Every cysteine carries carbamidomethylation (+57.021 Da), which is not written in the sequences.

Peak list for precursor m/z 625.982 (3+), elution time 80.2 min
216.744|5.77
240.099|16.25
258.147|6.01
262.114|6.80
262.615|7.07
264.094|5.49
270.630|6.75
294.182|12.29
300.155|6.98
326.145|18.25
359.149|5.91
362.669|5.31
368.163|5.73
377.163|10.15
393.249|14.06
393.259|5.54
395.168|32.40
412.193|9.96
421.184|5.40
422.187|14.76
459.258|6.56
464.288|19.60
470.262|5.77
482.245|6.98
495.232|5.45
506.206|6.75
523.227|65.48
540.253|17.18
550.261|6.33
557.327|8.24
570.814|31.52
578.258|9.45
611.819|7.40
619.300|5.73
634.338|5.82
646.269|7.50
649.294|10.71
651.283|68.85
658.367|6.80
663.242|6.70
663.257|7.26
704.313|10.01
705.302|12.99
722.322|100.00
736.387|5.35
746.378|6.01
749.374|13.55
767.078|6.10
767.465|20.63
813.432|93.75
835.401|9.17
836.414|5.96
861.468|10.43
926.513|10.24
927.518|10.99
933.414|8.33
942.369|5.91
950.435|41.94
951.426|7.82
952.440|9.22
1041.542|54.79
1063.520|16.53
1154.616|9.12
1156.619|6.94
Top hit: HEQQQALDLWYAVFK
Chance of being right: 99%
Alternatives: none
Chemical formula: C88H126N22O24
Monoisotopic mass: 1874.9315 Da
Measured neutral mass: 1874.924 Da
Fragment matches:
m/z 722.322: b6
m/z 813.432: y6
m/z 651.283: b5
m/z 523.227: b4
m/z 1041.542: y8
m/z 950.435: b8
m/z 395.168: b3
m/z 464.288: y4
m/z 326.145: b5^2+
m/z 1063.520: b9
m/z 393.249: y3
m/z 705.302: b6-17
m/z 294.182: y2
m/z 927.518: y7 M+1
m/z 926.513: y7
m/z 704.313: b6-18
m/z 578.258: internal DLWY
m/z 835.401: b7
m/z 1154.616: y9
m/z 933.414: b8-17
m/z 300.155: internal ALD
m/z 262.114: b4^2+
m/z 506.206: b4-17
m/z 495.232: a4

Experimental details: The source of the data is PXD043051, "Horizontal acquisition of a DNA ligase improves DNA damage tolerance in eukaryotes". Sample source (organism): Adineta vaga. Sample details: material: whole animal soluble protein extract. Enzyme: trypsin. The measurements were made on timsTOF Pro.